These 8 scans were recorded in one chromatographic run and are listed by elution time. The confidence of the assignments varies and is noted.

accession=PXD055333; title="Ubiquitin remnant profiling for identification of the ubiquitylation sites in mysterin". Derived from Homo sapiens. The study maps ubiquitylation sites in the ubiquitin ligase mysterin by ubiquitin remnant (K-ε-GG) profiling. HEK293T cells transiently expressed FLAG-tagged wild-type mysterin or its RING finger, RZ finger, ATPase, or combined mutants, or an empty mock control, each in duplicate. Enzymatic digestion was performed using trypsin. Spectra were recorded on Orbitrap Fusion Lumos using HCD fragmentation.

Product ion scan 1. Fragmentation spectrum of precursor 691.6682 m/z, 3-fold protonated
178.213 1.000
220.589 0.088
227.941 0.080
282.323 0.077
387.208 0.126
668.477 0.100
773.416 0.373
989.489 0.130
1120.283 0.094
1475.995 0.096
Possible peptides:
  ELHNTPYGTASEPSEK(gg)AK [tentative, 50%]
  ELHNTPYGTASEPSEKAK(gg) [speculative, 10%]
  something else [tentative, 40%]
The fragments leave the site open.
What each peak is (first sequence):
178.213 1.000 = ?
220.589 0.088 = ?
227.941 0.080 = ?
282.323 0.077 = ?
387.208 0.126 = y6^2+
668.477 0.100 = ?
773.416 0.373 = y6
989.489 0.130 = y8
1120.283 0.094 = ?
1475.995 0.096 = ?

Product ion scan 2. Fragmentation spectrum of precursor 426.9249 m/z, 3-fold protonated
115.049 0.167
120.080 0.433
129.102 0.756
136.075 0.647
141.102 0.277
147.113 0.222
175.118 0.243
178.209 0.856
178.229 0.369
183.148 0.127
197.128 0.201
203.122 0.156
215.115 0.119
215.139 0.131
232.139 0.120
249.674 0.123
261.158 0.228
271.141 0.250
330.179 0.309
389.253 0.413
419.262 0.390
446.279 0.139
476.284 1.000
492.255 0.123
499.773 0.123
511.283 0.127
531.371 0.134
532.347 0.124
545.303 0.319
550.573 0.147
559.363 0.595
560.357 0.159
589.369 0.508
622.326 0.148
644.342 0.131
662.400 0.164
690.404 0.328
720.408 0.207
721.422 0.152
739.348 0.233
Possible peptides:
  KLFIGMISK(gg)K [tentative, 50%]
  KLFIGMISKK(gg) [tentative, 50%]
The fragments leave the site open.
What each peak is (first sequence):
115.049 0.167 = ?
120.080 0.433 = F immonium
129.102 0.756 = y1-18
136.075 0.647 = ?
141.102 0.277 = ?
147.113 0.222 = y1
175.118 0.243 = ?
178.209 0.856 = ?
178.229 0.369 = ?
183.148 0.127 = ?
197.128 0.201 = ?
203.122 0.156 = ?
215.115 0.119 = ?
215.139 0.131 = ?
232.139 0.120 = ?
249.674 0.123 = ?
261.158 0.228 = ?
271.141 0.250 = ?
330.179 0.309 = ?
389.253 0.413 = b3
419.262 0.390 = ?
446.279 0.139 = ?
476.284 1.000 = y3
492.255 0.123 = ?
499.773 0.123 = ?
511.283 0.127 = ?
531.371 0.134 = a5
532.347 0.124 = ?
545.303 0.319 = ?
550.573 0.147 = ?
559.363 0.595 = b5
560.357 0.159 = ?
589.369 0.508 = y4
622.326 0.148 = ?
644.342 0.131 = ?
662.400 0.164 = ?
690.404 0.328 = b6
720.408 0.207 = y5
721.422 0.152 = ?
739.348 0.233 = ?

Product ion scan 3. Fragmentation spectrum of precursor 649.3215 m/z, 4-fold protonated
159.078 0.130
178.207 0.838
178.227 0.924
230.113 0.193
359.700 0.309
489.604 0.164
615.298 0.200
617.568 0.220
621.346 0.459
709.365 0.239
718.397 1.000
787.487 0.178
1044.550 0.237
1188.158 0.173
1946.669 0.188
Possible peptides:
  WGK(gg)EKFEGVELNTDEPPMVFK [speculative, 30%]
  WGKEK(gg)FEGVELNTDEPPMVFK [speculative, 25%]
  something else [tentative, 45%]
The fragments leave the site open.
What each peak is (first sequence):
159.078 0.130 = ?
178.207 0.838 = ?
178.227 0.924 = ?
230.113 0.193 = ?
359.700 0.309 = y6^2+
489.604 0.164 = ?
615.298 0.200 = b4
617.568 0.220 = ?
621.346 0.459 = y5
709.365 0.239 = b11^2+
718.397 1.000 = y6
787.487 0.178 = ?
1044.550 0.237 = ?
1188.158 0.173 = ?
1946.669 0.188 = ?

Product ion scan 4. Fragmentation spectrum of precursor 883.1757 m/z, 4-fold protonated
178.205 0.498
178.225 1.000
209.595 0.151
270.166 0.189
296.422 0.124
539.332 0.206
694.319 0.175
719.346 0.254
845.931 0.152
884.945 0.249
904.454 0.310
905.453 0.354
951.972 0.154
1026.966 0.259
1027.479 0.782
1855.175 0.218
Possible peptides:
  FLK(gg)SGDAAIVDM(ox)VPGKPM(ox)C(cam)VESFSDYPPLGR [tentative, 55%]
  something else [tentative, 45%]
What each peak is:
178.205 0.498 = ?
178.225 1.000 = ?
209.595 0.151 = ?
270.166 0.189 = y5^2+
296.422 0.124 = ?
539.332 0.206 = y5
694.319 0.175 = ?
719.346 0.254 = ?
845.931 0.152 = ?
884.945 0.249 = ?
904.454 0.310 = b8
905.453 0.354 = b8 13C
951.972 0.154 = ?
1026.966 0.259 = y18^2+
1027.479 0.782 = ?
1855.175 0.218 = ?

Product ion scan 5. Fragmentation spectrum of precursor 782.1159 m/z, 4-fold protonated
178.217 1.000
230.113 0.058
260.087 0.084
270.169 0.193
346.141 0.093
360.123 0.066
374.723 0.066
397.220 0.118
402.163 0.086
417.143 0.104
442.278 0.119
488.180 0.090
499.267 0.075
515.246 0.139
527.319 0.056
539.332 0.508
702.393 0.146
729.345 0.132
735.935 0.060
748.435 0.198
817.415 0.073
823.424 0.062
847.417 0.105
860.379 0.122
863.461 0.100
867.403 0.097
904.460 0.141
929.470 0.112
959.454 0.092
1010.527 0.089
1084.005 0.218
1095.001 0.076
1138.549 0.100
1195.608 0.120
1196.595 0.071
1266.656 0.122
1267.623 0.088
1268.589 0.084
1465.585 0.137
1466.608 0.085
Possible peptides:
  SGDAAIVDMVPGK(gg)PM(ox)C(cam)VESFSDYPPLGR [good, 90%]
What each peak is:
178.217 1.000 = ?
230.113 0.058 = ?
260.087 0.084 = b3
270.169 0.193 = y5^2+
346.141 0.093 = VDM internal
360.123 0.066 = ?
374.723 0.066 = ?
397.220 0.118 = PGK(gg) internal
402.163 0.086 = b5
417.143 0.104 = ?
442.278 0.119 = y4
488.180 0.090 = ?
499.267 0.075 = ?
515.246 0.139 = b6
527.319 0.056 = ?
539.332 0.508 = y5
702.393 0.146 = y6
729.345 0.132 = b8
735.935 0.060 = ?
748.435 0.198 = ?
817.415 0.073 = y7
823.424 0.062 = ?
847.417 0.105 = ?
860.379 0.122 = b9
863.461 0.100 = ?
867.403 0.097 = ?
904.460 0.141 = y8
929.470 0.112 = ?
959.454 0.092 = b10
1010.527 0.089 = ?
1084.005 0.218 = y18^2+
1095.001 0.076 = ?
1138.549 0.100 = y10
1195.608 0.120 = ?
1196.595 0.071 = ?
1266.656 0.122 = ?
1267.623 0.088 = ?
1268.589 0.084 = ?
1465.585 0.137 = ?
1466.608 0.085 = ?

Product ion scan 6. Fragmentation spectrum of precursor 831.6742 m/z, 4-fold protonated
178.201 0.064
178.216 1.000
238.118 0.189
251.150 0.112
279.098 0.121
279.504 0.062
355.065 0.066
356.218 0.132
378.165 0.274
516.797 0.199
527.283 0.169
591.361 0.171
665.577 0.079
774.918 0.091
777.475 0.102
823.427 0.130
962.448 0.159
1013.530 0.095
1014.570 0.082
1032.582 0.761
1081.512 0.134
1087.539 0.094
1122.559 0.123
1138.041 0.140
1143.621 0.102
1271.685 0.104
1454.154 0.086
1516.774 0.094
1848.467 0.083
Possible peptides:
  K(gg)EEMPATKGGFSFGNVEPASLPSASVFVLGR [speculative, 35%]
  KEEMPATK(gg)GGFSFGNVEPASLPSASVFVLGR [speculative, 25%]
  something else [tentative, 40%]
The fragments leave the site open.
What each peak is (first sequence):
178.201 0.064 = ?
178.216 1.000 = ?
238.118 0.189 = ?
251.150 0.112 = ?
279.098 0.121 = ?
279.504 0.062 = ?
355.065 0.066 = ?
356.218 0.132 = ?
378.165 0.274 = ?
516.797 0.199 = y10^2+
527.283 0.169 = ?
591.361 0.171 = y5
665.577 0.079 = ?
774.918 0.091 = ?
777.475 0.102 = ?
823.427 0.130 = ?
962.448 0.159 = b17^2+
1013.530 0.095 = ?
1014.570 0.082 = y10-18
1032.582 0.761 = y10
1081.512 0.134 = ?
1087.539 0.094 = ?
1122.559 0.123 = ?
1138.041 0.140 = b21-17^2+
1143.621 0.102 = ?
1271.685 0.104 = ?
1454.154 0.086 = ?
1516.774 0.094 = ?
1848.467 0.083 = ?

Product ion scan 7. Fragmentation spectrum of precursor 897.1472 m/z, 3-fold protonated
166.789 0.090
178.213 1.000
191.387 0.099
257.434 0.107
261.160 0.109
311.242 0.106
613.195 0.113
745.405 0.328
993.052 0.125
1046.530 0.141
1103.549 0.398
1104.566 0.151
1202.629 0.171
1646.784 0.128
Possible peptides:
  IFTLETILISNNQVGSVDPQK(gg)MK [tentative, 60%]
  something else [tentative, 40%]
What each peak is:
166.789 0.090 = ?
178.213 1.000 = ?
191.387 0.099 = ?
257.434 0.107 = ?
261.160 0.109 = b2
311.242 0.106 = ?
613.195 0.113 = ?
745.405 0.328 = y5
993.052 0.125 = ?
1046.530 0.141 = y8
1103.549 0.398 = y9
1104.566 0.151 = ?
1202.629 0.171 = y10
1646.784 0.128 = ?

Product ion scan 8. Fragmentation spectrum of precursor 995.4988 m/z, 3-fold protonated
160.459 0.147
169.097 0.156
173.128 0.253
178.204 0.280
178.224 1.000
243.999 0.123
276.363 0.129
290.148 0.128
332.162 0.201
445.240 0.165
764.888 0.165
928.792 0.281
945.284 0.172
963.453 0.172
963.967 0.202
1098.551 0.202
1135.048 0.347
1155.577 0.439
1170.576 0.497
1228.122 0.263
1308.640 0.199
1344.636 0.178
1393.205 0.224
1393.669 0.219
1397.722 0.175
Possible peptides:
  SIPAYLAETLYYAMK(gg)GAGTDDHTLIR [good, 90%]
What each peak is:
160.459 0.147 = ?
169.097 0.156 = ?
173.128 0.253 = a2
178.204 0.280 = ?
178.224 1.000 = ?
243.999 0.123 = ?
276.363 0.129 = ?
290.148 0.128 = ?
332.162 0.201 = PAY internal
445.240 0.165 = ?
764.888 0.165 = y13^2+
928.792 0.281 = y24^3+
945.284 0.172 = ?
963.453 0.172 = y16^2+
963.967 0.202 = ?
1098.551 0.202 = y10
1135.048 0.347 = y19^2+
1155.577 0.439 = y11
1170.576 0.497 = y20^2+
1228.122 0.263 = ?
1308.640 0.199 = y22^2+
1344.636 0.178 = ?
1393.205 0.224 = ?
1393.669 0.219 = ?
1397.722 0.175 = y12